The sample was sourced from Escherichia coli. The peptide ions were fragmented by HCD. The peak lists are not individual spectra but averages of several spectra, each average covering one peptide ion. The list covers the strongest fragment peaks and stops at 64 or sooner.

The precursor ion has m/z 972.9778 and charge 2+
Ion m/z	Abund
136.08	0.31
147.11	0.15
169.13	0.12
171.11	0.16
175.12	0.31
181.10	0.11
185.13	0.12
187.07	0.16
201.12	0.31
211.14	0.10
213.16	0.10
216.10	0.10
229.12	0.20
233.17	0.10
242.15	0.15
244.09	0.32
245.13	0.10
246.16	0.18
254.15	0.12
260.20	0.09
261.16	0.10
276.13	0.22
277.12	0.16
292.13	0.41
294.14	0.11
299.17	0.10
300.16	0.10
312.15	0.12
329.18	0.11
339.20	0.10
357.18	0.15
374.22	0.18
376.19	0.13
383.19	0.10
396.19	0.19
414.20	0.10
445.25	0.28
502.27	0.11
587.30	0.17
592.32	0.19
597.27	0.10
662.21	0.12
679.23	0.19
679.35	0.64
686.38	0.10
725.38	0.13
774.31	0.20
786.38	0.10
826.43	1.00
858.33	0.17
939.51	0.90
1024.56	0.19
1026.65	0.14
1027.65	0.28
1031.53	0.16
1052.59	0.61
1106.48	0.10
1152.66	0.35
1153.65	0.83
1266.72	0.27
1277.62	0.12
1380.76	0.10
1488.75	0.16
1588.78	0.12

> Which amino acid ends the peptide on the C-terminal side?
Arginine, i.e. R.

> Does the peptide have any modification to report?
Yes, modified as follows: trioxidation on C5.

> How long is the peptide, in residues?
Peptide length = 17 residues.

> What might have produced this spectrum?
1) EGINC[Trioxidation]NLTLLFSFAQAR, 99%

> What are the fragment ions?
- 826.43: y7
- 939.51: y8
- 1153.65: y10
- 679.35: y6
- 1052.59: y9
- 175.12: y1
- 445.25: y4
- 1266.72: y11
- 774.31: b7-18
- 679.23: b6
- 592.32: y5
- 396.19: b4-18
- 246.16: y2
- 374.22: y3
- 187.07: b2
- 171.11: int. GI
- 662.21: b6-17
- 329.18: int. NLT
- 261.16: int. LF
- 300.16: b3
- 1380.76: y12
- 414.20: b4
- 233.17: int. LF-28

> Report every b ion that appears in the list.
b2, b3, b4 and b6.